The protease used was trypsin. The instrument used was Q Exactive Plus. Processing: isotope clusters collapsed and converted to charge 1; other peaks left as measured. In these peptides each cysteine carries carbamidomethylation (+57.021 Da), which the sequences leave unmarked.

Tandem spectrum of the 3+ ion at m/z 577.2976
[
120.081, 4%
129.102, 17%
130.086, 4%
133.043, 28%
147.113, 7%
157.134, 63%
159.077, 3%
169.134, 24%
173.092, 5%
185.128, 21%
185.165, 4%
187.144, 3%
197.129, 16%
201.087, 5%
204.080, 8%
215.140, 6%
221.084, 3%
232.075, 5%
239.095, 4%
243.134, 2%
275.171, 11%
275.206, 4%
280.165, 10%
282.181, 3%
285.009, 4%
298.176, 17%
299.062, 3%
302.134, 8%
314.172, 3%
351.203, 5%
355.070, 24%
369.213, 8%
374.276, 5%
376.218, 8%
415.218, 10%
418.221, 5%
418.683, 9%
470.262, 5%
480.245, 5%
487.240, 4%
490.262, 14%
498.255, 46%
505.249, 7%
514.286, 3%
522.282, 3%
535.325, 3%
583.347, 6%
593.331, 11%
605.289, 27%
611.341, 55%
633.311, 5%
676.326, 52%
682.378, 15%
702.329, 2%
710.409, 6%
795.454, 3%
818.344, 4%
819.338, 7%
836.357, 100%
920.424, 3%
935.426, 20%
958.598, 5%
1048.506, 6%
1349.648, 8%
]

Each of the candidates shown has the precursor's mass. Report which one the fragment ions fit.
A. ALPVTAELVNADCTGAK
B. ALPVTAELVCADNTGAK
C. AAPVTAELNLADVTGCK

ALPVTAELVCADNTGAK, listed as B. Per candidate, the matched b and y ions number 12 for A, 15 for B and 1 for C.

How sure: 99%
Peaks accounted for: 147.113 = y1 +K, 275.171 = y3 +GA, 376.218 = y4 +T, 490.262 = y5 +N, 605.289 = y6 +D, 676.326 = y7 +A, 836.357 = y8 +C, 418.683 = y8(2+), 935.426 = y9 +V, 1048.506 = y10 +L, 1349.648 = y13 +TAE, 185.128 = b2 +AL, 282.181 = b3 +P, 682.378 = b7, 795.454 = b8 +L, 129.102 = y1-18, 130.086 = y1-17, 818.344 = y8-18, 819.338 = y8-17, 535.325 = b6-18, 157.134 = a2, 159.077 = TG internal, 169.134 = PV-28 internal, 173.092 = TA internal, 197.129 = PV internal, 201.087 = AE internal, 204.080 = CA-28 internal, 215.140 = EL-28 internal, 232.075 = CA internal, 243.134 = EL internal, 280.165 = PVT-18 internal, 298.176 = PVT internal, 302.134 = TAE internal, 314.172 = AEL internal, 369.213 = PVTA internal, 415.218 = TAEL internal, 498.255 = PVTAE internal, 611.341 = PVTAEL internal, 133.043 = C(cam) immonium